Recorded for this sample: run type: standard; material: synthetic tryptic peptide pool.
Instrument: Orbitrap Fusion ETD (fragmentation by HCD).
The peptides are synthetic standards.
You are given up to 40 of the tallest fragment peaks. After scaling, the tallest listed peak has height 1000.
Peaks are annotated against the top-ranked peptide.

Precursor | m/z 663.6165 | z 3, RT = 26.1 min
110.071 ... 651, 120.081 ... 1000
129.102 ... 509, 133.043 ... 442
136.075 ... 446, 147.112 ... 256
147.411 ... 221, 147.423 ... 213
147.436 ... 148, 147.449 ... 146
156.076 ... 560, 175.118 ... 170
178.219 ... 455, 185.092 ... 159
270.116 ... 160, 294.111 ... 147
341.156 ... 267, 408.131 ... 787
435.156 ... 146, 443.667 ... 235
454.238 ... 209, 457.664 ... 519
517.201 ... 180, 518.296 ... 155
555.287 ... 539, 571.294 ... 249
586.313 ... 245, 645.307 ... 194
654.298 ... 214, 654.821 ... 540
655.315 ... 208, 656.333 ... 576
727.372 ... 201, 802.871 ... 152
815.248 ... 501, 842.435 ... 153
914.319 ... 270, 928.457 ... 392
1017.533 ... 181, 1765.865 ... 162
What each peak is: 156.076: y1 | 270.116: y2 | 341.156: y3 | 454.238: y4 | 555.287: y5 | 656.333: y6 | 727.372: y7 | 815.248: b6 | 408.131: b6++ | 914.319: b7 | 457.664: b7++ | 133.043: a1 | 110.071: immonium H | 120.081: immonium F
ID: C[Carbamidomethyl]NDC[Carbamidomethyl]HQVFSNATTIANH - high, 99%
PTMs: carbamidomethylation on C1 and carbamidomethylation on C4; Chemical formula: C80H121N27O29S2; Monoisotopic mass: 1987.8265 Da; Mass error: +0.6 ppm; Explained intensity: 52%; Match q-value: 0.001; Precursor neutral mass: 1987.828 Da; Cleavage: one end was not made by the enzyme